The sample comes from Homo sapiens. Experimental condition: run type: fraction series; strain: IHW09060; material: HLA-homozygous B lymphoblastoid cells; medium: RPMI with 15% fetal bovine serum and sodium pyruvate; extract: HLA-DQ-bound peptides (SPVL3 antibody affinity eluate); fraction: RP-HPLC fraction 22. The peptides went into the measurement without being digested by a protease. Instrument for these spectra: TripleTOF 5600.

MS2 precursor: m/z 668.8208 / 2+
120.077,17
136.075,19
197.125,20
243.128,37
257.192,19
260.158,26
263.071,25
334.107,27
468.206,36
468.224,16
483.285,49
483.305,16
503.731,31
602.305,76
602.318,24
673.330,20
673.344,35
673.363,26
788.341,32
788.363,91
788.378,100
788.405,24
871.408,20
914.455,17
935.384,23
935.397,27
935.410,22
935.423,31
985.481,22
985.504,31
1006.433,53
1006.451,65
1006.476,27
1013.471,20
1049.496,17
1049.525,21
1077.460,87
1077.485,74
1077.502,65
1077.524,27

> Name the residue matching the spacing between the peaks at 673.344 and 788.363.
The peaks are 115.019 apart, matching aspartate (D) with residue mass 115.027.

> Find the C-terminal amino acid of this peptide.
It is leucine or isoleucine (L/I).

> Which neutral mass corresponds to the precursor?
1335.627 Da, obtained as 2 × (m/z − 1.00728).

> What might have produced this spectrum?
RSWTAADM(+15.99)AAQI [very strong, 99%]

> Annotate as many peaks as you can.
* 243.128 = y2-NH3
* 260.158 = y2
* 334.107 = internal-ADM(+15.99)
* 468.206 = b8 2+
* 503.731 = b9 2+
* 602.305 = b5
* 673.344 = b6
* 788.363 = b7
* 871.408 = b8-CH4SO
* 935.410 = b8
* 1006.433 = b9
* 1013.471 = b10-CH4SO
* 1049.496 = a10
* 1077.485 = b10

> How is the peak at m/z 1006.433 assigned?
It is b9 at m/z 1006.433: the first 9 residues (RSWTAADMA), charge 1+.